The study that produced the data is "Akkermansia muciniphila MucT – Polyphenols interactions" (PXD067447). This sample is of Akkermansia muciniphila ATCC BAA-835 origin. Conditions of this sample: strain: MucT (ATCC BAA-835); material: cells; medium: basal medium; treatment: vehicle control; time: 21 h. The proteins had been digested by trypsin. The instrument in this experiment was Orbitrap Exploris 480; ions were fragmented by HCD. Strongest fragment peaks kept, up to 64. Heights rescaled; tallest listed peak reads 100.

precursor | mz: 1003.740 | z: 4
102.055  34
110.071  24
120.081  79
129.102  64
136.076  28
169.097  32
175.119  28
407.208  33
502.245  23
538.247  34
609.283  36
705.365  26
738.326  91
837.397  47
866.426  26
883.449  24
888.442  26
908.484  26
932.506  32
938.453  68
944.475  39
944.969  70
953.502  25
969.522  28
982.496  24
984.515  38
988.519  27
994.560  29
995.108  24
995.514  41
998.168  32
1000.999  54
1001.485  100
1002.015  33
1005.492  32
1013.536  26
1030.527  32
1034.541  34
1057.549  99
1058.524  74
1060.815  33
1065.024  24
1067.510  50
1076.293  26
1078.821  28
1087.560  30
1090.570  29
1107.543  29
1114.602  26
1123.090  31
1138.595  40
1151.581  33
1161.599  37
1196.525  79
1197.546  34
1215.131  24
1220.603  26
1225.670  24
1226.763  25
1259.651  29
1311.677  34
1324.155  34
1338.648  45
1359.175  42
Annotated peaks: imm. E at 102.055, imm. H at 110.071, imm. Y at 136.076, y1 at 175.119, y3 at 407.208, y4 at 538.247, y5 at 609.283, b19^3 at 705.365, y6 at 738.326, y7 at 837.397, y8 at 938.453, b17^2 at 944.475, b17^2+i at 944.969, b28^3 at 982.496, b18^2 at 1000.999, b19^2 at 1057.549, b20^2 at 1123.090, b21^2 at 1151.581, y10 at 1196.525, y25-NH3^2 at 1338.648, b26^2 at 1359.175
Call: SYHLVDYTGAPDAERVIILMGSGAEAVEETVEAMMTR
Match confidence: fairly confident, 90%
Cleavages seen: 15 of 36; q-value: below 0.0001; From protein: Pyruvate flavodoxin/ferredoxin oxidoreductase domain protein (Amuc_0799, B2UQ98); Observed mass: 4010.931 Da; Order not fixed by the main ion series: S1-I17, S22-A26, M35-T36